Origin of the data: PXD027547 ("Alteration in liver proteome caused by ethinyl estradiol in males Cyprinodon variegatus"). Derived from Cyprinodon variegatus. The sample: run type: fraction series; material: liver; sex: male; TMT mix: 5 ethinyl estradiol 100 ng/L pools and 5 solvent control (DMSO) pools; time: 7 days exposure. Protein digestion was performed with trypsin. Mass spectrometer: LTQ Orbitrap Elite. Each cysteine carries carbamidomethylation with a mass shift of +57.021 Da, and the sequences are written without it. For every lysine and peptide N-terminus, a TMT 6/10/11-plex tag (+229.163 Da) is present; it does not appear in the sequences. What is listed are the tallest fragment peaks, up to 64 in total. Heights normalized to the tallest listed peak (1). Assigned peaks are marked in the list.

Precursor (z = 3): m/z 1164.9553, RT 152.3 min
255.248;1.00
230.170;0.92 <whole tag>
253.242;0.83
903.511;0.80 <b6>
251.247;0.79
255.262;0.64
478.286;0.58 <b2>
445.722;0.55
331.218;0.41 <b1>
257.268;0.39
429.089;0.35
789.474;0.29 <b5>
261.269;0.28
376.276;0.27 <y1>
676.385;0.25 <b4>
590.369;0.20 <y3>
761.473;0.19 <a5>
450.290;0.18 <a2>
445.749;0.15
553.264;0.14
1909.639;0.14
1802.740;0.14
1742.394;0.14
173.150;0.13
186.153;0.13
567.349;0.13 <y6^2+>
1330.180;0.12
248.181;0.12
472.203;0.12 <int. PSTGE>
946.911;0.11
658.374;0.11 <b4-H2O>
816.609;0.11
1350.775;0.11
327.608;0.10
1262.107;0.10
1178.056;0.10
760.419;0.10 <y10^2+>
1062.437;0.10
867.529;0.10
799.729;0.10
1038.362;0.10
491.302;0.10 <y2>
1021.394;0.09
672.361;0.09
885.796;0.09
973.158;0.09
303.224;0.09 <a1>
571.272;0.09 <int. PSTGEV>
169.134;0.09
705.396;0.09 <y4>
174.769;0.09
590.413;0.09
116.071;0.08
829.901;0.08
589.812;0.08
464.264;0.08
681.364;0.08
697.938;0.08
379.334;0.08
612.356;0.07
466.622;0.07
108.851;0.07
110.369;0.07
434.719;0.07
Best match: TFPTINPSTGEVICQVAEADKADVDK (90%)
Modifications: only the fixed ones
Precursor mass error: +0.4 ppm
Share of listed intensity explained: 36%
Backbone bonds with an ion: 11 of 25
From protein: aldehyde dehydrogenase (NAD(+)) (A0A3Q2D3U8)
Residues: 53-78
Stretches of unproven order: P3-T4, P7-V16, A17-D20, K21-A22